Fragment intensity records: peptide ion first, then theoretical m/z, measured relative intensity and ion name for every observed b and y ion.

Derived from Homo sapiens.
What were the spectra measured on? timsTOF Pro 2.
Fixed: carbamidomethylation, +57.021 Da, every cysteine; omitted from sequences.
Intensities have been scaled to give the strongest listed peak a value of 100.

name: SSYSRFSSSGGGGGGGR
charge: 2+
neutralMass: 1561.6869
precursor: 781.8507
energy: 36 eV
ProductMz I(rel) ion
289.162 54.5 y3
338.135 47.4 b3
425.167 48.0 b4
460.226 46.8 y6
574.269 40.3 y8
581.268 52.0 b5
661.301 46.1 y9
748.333 50.0 y10
835.365 48.0 y11
902.400 100.0 b8
982.434 42.2 y12
1138.535 36.4 y13
END

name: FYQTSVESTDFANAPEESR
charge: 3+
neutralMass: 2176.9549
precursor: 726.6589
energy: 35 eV
ProductMz I(rel) ion
309.148 100.0 y5++
391.194 56.3 y3
439.198 41.2 b3
520.236 57.1 y4
540.245 8.4 b4
568.254 81.5 y10++
617.289 82.4 y5
662.294 65.5 y12++
688.326 47.9 y6
726.346 47.1 b6
802.369 73.9 y7
855.388 19.3 b7
873.406 42.0 y8
1020.474 42.8 y9
1043.468 48.7 b9
1135.501 40.3 y10
1158.495 39.5 b10
END

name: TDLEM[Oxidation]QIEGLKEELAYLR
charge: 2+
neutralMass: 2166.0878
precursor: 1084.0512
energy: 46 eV
ProductMz I(rel) ion
288.203 51.9 y2
451.266 75.0 y3
635.388 100.0 y5
847.387 9.3 b7
893.473 50.9 y7
976.429 50.0 b8
1021.568 55.6 y8
1274.630 62.1 b11
1320.716 68.5 y11
END

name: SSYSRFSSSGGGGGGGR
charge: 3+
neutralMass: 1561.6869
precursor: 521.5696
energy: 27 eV
ProductMz I(rel) ion
346.183 100.0 y4
403.205 61.2 y5
460.226 56.4 y6
517.248 25.2 y7
574.269 41.5 y8
613.287 48.3 y14++
661.301 29.2 y9
694.819 57.1 y15++
728.336 28.6 b6
738.335 78.9 y16++
748.333 48.3 y10
815.368 23.8 b7
835.365 36.1 y11
902.400 25.9 b8
1046.454 31.3 b10
END

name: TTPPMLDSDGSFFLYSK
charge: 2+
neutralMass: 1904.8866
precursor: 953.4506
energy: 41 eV
ProductMz I(rel) ion
234.145 100.0 y2
510.292 13.0 y4
528.249 75.3 b5
641.333 67.5 b6
657.361 48.0 y5
804.429 29.9 y6
843.392 54.5 b8
948.483 63.6 y8
1150.542 72.7 y10
1265.568 29.9 y11
1606.746 15.6 y14
END

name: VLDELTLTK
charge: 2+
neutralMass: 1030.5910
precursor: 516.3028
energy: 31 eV
ProductMz I(rel) ion
213.160 1.0 b2
248.160 4.4 y2
328.187 4.6 b3
361.245 12.0 y3
457.229 1.6 b4
462.292 15.8 y4
570.313 0.6 b5
575.376 13.3 y5
671.361 0.6 b6
704.419 20.1 y6
784.445 0.2 b7
819.446 100.0 y7
885.493 0.5 b8
932.530 53.1 y8
END

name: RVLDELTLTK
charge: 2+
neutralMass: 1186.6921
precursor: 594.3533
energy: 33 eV
ProductMz I(rel) ion
248.160 24.9 y2
361.245 25.3 y3
369.261 7.0 b3
462.292 20.1 y4
484.288 51.3 b4
575.376 16.8 y5
613.330 70.0 b5
704.419 16.9 y6
726.414 62.2 b6
819.446 4.8 y7
827.462 100.0 b7
932.530 11.2 y8
940.546 64.2 b8
1031.598 3.2 y9
1041.594 17.8 b9
END

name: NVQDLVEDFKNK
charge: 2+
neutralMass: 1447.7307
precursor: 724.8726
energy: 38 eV
ProductMz I(rel) ion
261.156 60.0 y2
342.177 64.0 b3
389.251 100.0 y3
457.204 79.0 b4
536.319 47.0 y4
570.288 99.0 b5
651.346 38.0 y5
780.389 69.0 y6
879.457 53.0 y7
913.426 56.0 b8
992.541 68.0 y8
1107.568 20.0 y9
1235.627 32.0 y10
END